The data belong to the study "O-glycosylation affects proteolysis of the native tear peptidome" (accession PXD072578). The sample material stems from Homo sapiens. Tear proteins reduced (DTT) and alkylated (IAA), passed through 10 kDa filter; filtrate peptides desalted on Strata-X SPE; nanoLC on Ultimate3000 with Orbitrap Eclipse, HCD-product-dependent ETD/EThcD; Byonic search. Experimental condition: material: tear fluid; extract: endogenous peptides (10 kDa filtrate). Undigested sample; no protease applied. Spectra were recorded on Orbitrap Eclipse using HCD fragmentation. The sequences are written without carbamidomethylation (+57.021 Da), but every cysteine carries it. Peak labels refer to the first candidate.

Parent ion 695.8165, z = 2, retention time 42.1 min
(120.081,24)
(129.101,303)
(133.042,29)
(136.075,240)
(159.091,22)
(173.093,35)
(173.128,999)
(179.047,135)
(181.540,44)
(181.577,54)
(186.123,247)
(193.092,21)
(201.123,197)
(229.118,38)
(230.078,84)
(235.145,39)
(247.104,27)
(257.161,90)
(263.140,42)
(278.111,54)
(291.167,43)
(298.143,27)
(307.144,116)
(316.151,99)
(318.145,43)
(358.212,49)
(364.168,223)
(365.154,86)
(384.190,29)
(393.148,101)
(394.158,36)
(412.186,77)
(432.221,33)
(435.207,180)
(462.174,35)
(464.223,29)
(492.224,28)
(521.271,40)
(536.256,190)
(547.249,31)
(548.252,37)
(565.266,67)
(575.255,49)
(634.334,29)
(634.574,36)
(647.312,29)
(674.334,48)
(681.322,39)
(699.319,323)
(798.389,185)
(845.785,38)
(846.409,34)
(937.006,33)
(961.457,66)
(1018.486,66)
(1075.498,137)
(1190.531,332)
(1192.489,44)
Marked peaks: 136.075: Imm-Y | 173.093: int TA | 173.128: a(2) | 179.047: y(1) | 201.123: b(2) | 230.078: int DGG | 235.145: int YV-CO | 257.161: int AGK | 263.140: int YV | 298.143: b(3)-H2O | 307.144: y(2) | 316.151: b(3) | 358.212: int TAGK | 364.168: y(3) | 412.186: b(5)-H2O | 435.207: y(4) | 536.256: y(5) | 575.255: b(6)-H2O | 674.334: b(7)-H2O | 681.322: y(6)-H2O | 699.319: y(6) | 798.389: y(7) | 961.457: y(8) | 1018.486: y(9) | 1075.498: y(10) | 1190.531: y(11)
Assignment: SLDGGYVYTAGKC (firm, 99%)
Modifications: only the fixed ones; Formula: C60H91N15O21S; Calculated mass: 1389.6235 Da; Mass error: -3.6 ppm; Matched intensity: 70%; Bond coverage: 11 of 12; Protein: Lactotransferrin (LTF, P02788); Residues: 412-424; Observed mass: 1389.618 Da; Order not shown by the fragments: S1-L2